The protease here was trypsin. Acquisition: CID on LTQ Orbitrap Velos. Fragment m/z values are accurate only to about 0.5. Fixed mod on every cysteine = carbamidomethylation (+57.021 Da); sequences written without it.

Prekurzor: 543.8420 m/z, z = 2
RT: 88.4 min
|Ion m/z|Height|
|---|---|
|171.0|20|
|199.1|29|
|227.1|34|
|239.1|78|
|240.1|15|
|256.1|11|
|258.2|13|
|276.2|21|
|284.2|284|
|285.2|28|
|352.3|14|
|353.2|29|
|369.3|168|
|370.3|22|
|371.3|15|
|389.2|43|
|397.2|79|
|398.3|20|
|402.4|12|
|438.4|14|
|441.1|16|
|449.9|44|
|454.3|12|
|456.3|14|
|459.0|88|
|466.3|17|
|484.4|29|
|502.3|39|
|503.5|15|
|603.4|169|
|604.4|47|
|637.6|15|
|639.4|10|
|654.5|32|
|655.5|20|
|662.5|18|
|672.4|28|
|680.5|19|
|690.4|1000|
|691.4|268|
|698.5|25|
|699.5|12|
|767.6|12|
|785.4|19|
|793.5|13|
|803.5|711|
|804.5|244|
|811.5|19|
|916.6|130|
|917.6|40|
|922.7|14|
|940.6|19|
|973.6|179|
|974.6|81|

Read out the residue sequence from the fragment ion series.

Given a precursor m/z of 543.8420 and a charge of 2+, the neutral mass equals 1085.669 Da.

y ladder as read from the C-terminus, with water plus a proton (19.018) as the base:
y2 276.2: +257.2 = a gap that fits A + W, or C(+57.02) + P, or E + K/Q, or R + T (order open)
y3 389.2: +113.0 = L/I
y4 502.3: +113.1 = L/I
y5 603.4: +101.1 = T
y6 690.4: +87.0 = S
y7 803.5: +113.1 = L/I
y8 916.6: +113.1 = L/I
y9 973.6: +57.0 = G
From the final y ion to the whole peptide (MH+): 113.1 = L/I

b series, read from the N-terminus, beginning at a proton (1.007):
b ion 284.2: +283.2 = a gap that fits P + W (order open)
b ion 397.2: +113.0 = L/I
b ion 698.5: +301.3 = a gap that fits D + W (order open)
b ion 940.6: +242.1 = a gap that fits E + L/I, or K/Q + N (order open)
Subtracting water and the last b ion from MH+: 128.1 = K/Q

Joining the ladders at b 940.6 and y 276.2: 129.1 = E

The peptide that matches is IGIISTLLEK, with a calculated mass of 1085.670 Da. Caveat: nothing in these steps tells L from I or K from Q.

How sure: confident
Fragment annotation:
| m/z | ion |
|---|---|
| 276.2 | y2 |
| 389.2 | y3 |
| 502.3 | y4 |
| 603.4 | y5 |
| 690.4 | y6 |
| 803.5 | y7 |
| 916.6 | y8 |
| 459.0 | y8(2+) |
| 973.6 | y9 |
| 284.2 | b3 |
| 397.2 | b4 |
| 698.5 | b7 |
| 940.6 | b9 |
| 672.4 | y6-H2O |
| 449.9 | y8-H2O(2+) |
| 369.3 | a4 |
| 398.3 | b4 M+1 |
| 503.5 | y4 M+1 |
| 604.4 | y5 M+1 |
| 691.4 | y6 M+1 |
| 699.5 | b7 M+1 |
| 804.5 | y7 M+1 |
| 917.6 | y8 M+1 |
| 974.6 | y9 M+1 |